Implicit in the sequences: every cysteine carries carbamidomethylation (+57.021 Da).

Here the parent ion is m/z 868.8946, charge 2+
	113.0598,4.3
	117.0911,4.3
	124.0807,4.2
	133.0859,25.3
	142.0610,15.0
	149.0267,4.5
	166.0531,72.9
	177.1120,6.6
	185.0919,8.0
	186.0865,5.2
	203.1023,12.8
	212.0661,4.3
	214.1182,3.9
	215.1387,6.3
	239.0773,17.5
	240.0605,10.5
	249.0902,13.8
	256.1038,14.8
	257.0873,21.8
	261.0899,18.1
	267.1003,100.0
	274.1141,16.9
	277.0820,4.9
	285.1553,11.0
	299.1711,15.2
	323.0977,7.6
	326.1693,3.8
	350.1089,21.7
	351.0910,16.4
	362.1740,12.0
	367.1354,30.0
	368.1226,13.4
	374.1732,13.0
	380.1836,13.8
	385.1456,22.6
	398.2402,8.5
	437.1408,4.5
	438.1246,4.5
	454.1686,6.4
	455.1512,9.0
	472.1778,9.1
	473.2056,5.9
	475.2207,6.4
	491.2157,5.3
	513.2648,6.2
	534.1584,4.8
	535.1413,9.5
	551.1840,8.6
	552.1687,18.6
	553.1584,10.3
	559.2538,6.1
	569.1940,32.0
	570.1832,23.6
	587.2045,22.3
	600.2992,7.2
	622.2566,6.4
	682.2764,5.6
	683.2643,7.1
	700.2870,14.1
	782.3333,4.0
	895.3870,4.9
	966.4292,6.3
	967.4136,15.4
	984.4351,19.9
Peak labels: y1 +M[Oxidation] (166.05), y2 +T (267.10), y3 +L (380.18), b2 +[Formyl]-NN (257.09), b3 +Q (385.15), b4 +S (472.18), b5 +D (587.20), b6 +I (700.29), b9 +VNA (984.44), y2-CH4SO (203.10), y2-H2O (249.09), y3-H2O (362.17), y4-H2O (491.22), y5-H2O (622.26), b2-H2O (239.08), b2-NH3 (240.06), b3-H2O (367.14), b3-NH3 (368.12), b4-H2O (454.17), b4-NH3 (455.15), b5-H2O (569.19), b5-NH3 (570.18), b6-H2O (682.28), b6-NH3 (683.26), b7-NH3 (782.33), b8-H2O (895.39), b9-H2O (966.43), b9-NH3 (967.41), internal-NA (186.09), internal-VN (214.12), internal-LT (215.14), internal-ME (261.09), internal-VNA (285.16), internal-NAI (299.17), internal-IME (374.17), internal-IVNA (398.24), internal-MELT (475.22)
Best match: [Formyl]-NNQSDIVNAIMELTM[Oxidation]
Est. probability: 55%

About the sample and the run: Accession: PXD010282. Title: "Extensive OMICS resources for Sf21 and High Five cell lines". Organisms in this study: Spodoptera frugiperda and Trichoplusia ni. Sample conditions: strain: Sf21; material: cells; extract: tryptic peptides, high pH reversed-phase prefractionated; method: MaxQuant Andromeda peak list, HCD FTMS. Cleaved with trypsin. Peaks come from MaxQuant's processed lists, in which most multiply charged fragments are given as 1+.